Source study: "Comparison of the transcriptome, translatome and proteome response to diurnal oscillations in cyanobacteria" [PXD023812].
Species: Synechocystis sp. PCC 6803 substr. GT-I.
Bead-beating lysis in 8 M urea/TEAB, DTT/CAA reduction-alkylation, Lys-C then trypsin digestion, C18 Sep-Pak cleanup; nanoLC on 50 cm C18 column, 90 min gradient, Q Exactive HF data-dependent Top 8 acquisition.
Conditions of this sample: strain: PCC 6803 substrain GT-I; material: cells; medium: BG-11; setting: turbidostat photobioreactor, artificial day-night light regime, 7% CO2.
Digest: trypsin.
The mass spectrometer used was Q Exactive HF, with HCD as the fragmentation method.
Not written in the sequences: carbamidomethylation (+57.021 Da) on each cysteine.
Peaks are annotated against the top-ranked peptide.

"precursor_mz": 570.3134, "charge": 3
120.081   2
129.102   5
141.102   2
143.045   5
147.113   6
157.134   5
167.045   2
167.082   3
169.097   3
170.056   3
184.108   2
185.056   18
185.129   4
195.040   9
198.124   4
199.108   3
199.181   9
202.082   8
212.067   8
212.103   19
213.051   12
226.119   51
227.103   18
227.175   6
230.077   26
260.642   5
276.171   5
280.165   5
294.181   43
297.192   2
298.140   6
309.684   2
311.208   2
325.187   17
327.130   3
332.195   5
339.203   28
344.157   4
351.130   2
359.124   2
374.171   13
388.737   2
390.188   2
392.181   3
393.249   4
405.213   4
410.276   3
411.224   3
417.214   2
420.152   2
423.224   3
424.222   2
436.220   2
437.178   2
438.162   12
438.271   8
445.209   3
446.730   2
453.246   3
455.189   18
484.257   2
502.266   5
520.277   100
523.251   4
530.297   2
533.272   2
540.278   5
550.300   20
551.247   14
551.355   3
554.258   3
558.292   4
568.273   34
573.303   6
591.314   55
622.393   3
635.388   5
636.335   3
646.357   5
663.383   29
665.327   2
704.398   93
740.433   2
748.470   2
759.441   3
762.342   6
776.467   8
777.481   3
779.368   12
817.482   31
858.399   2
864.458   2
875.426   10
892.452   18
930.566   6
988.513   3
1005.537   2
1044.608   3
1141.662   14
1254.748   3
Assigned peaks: 147.113 -> y1; 294.181 -> y2; 423.224 -> y3; 520.277 -> y4; 260.642 -> y4++; 591.314 -> y5; 704.398 -> y6; 817.482 -> y7; 930.566 -> y8; 1044.608 -> y9; 1141.662 -> y10; 1254.748 -> y11; 740.433 -> y13++; 230.077 -> b2; 327.130 -> b3; 455.189 -> b4; 568.273 -> b5; 665.327 -> b6; 779.368 -> b7; 892.452 -> b8; 1005.537 -> b9; 129.102 -> y1-H2O; 276.171 -> y2-H2O; 405.213 -> y3-H2O; 502.266 -> y4-H2O; 573.303 -> y5-H2O; 212.067 -> b2-H2O; 213.051 -> b2-NH3; 437.178 -> b4-H2O; 438.162 -> b4-NH3; 551.247 -> b5-NH3; 762.342 -> b7-NH3; 875.426 -> b8-NH3; 988.513 -> b9-NH3; 202.082 -> a2; 540.278 -> a5; 864.458 -> a8; 141.102 -> int. AP-CO; 157.134 -> int. LA-CO; 169.097 -> int. AP; 184.108 -> int. NP-CO; 185.129 -> int. LA; 198.124 -> int. PQ-CO; 199.108 -> int. PE-CO; 199.181 -> int. LL-CO; 212.103 -> int. NP; 226.119 -> int. PQ; 227.103 -> int. PE; 227.175 -> int. LL; 298.140 -> int. APE; 325.187 -> int. LPN; 339.203 -> int. PQL; 374.171 -> int. PEF; 411.224 -> int. LAPE; 438.271 -> int. LPNL; 445.209 -> int. APEF; 453.246 -> int. NPQL; 550.300 -> int. PQLPN; 551.355 -> int. PNLLL; 622.393 -> int. PNLLLA; 663.383 -> int. PQLPNL; 120.081 -> immonium F
Assignment: DNPQLPNLLLAPEFK
Chance of being right: 0.99
Alternatives: nothing close
PTMs: none; Monoisotopic mass: 1707.9196 Da; Explained intensity: 86%; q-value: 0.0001; Protein: 6-phosphogluconate dehydrogenase, decarboxylating (gnd, P52208); Observed mass: 1707.918 Da; Stretches of unproven order: D1-N2